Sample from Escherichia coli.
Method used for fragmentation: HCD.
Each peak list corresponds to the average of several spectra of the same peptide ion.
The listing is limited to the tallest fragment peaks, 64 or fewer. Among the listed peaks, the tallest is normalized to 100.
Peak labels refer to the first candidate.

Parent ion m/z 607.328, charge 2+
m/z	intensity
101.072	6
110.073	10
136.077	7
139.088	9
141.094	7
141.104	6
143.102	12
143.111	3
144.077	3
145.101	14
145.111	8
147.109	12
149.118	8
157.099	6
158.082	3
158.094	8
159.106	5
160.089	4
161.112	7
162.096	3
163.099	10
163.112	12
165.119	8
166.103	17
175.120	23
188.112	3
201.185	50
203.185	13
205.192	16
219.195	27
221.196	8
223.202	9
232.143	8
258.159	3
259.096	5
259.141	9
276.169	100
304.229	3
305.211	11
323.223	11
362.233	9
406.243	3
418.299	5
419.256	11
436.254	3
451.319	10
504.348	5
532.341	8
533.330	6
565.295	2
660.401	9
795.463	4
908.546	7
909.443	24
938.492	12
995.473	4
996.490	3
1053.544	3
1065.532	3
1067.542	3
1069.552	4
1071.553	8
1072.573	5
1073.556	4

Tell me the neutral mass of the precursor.
1212.641 Da [(m/z − 1.00728) × 2].

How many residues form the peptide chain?
Residue count: 8.

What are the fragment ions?
Q immonium 101.072; Y immonium 136.077; y(1)-NH3+ 158.094; y(1)+ 175.120; y(2)-H2O+ 258.159; y(2)-NH3+ 259.141; y(2)+ 276.169; whole tag 305.211; b(1)+ 362.233; b(2)+ 419.256; a(3)+ 504.348; b(3)+ 532.341; b(4)+ 660.401; b(6)+ 938.492

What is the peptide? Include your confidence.
[iTRAQ8plex]-GGIQYDTR
Assignment confidence: 99%

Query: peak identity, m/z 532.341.
The m/z 532.341 peak is b(3)+, meaning the first 3 residues (GGI), charge 1+.